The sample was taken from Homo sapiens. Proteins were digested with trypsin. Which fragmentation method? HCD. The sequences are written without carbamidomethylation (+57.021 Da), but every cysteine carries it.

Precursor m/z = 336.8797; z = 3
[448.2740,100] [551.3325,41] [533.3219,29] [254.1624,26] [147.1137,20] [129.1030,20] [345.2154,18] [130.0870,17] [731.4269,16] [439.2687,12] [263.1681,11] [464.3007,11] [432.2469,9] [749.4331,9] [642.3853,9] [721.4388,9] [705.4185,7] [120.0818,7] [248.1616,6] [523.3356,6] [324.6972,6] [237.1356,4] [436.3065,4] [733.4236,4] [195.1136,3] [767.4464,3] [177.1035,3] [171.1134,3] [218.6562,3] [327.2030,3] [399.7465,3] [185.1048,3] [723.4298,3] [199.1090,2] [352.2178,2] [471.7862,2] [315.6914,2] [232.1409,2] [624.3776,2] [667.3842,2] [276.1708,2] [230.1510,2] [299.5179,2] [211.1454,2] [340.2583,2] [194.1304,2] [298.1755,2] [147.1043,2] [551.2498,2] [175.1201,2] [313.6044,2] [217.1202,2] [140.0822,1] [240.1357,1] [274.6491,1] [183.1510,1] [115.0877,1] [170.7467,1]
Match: IPRPLSPTK (50%); alternatively LPRPLSPTK (50%)
The sequence fits with Ile and with Leu.
Observed mass: 1007.617 Da
Fragment annotation under the best match: {"129.1030": "y(1)-H2O", "130.0870": "y(1)-NH3", "147.1137": "y(1)", "171.1134": "int PT-CO", "175.1201": "b(3)-H2O++", "183.1510": "a(2)", "199.1090": "int PT", "211.1454": "b(2)", "230.1510": "y(2)-H2O", "248.1616": "y(2)", "254.1624": "int PR", "298.1755": "int PLS", "327.2030": "y(3)-H2O", "345.2154": "y(3)", "399.7465": "y(7)++", "432.2469": "y(4)", "436.3065": "a(4)", "439.2687": "y(8)-H2O++", "448.2740": "y(8)++", "464.3007": "b(4)", "551.3325": "int PRPLS", "624.3776": "y(6)-H2O", "642.3853": "y(6)"}